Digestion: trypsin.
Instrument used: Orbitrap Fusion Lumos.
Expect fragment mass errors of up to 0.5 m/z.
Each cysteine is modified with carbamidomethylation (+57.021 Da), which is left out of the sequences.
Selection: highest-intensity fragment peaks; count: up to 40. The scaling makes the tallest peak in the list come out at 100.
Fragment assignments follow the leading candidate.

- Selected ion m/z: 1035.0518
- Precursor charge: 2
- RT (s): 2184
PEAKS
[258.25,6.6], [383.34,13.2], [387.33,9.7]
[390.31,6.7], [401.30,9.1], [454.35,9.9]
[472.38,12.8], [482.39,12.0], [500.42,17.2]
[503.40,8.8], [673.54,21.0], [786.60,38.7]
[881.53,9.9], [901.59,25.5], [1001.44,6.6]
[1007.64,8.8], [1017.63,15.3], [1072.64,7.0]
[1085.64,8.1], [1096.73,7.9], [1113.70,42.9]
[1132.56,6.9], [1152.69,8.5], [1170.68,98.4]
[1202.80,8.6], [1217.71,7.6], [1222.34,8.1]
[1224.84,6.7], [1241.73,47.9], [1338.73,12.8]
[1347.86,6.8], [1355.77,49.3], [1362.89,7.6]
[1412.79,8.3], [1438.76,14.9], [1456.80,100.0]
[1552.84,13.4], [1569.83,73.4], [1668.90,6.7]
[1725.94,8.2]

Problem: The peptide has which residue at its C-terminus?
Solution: Arginine, R.

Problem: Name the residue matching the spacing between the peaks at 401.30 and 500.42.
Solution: Taking the difference yields 99.12, in agreement with valine (V), residue mass 99.07.

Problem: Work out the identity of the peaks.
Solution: 390.31 y3; 503.40 y4; 673.54 y6; 786.60 y7; 901.59 y8; 1113.70 y10; 1170.68 y11; 1241.73 y12; 1355.77 y13; 1456.80 y14; 1569.83 y15; 1668.90 y16; 1725.94 y17; 401.30 b4; 500.42 b5; 258.25 y2-H2O; 1096.73 y10-NH3; 1152.69 y11-H2O; 1224.84 y12-NH3; 1338.73 y13-NH3; 1438.76 y14-H2O; 1552.84 y15-NH3; 383.34 b4-H2O; 482.39 b5-H2O; 881.53 b9-H2O; 472.38 a5

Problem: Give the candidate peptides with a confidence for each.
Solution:
#1 EITGVITNAGPDDIGLLNTR (near certain)

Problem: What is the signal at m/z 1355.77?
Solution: m/z 1355.77: y13, the last 13 residues (NAGPDDIGLLNTR), charge 1+.